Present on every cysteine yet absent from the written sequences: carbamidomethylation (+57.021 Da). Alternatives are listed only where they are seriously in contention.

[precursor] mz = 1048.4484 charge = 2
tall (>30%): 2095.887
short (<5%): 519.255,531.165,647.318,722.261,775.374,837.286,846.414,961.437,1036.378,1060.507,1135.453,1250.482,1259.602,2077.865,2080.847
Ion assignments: 519.255: y4 | 647.318: y5 | 775.374: y6 | 846.414: y7 | 1250.482: b10 | 722.261: b5-H2O | 837.286: b6-H2O | 1036.378: b8-H2O | 1135.453: b9-H2O | 2095.887: prec
Suggested sequence: M[Oxidation]EWNYDAQVN[Ammonia-loss]AQQWADK
Match probability: 0.40
Lower-ranked matches: other, probability 0.60

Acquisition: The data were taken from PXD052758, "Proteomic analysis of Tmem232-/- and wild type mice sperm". Sample species: Mus musculus. The sample: material: sperm from caudal epididymis; time: 8 weeks old; multiplexed genotypes: Tmem232 knockout and wild type. Digest: trypsin. What were the spectra measured on? timsTOF Pro. Fragment peaks have been charge-reduced to 1+ wherever their charge could be determined.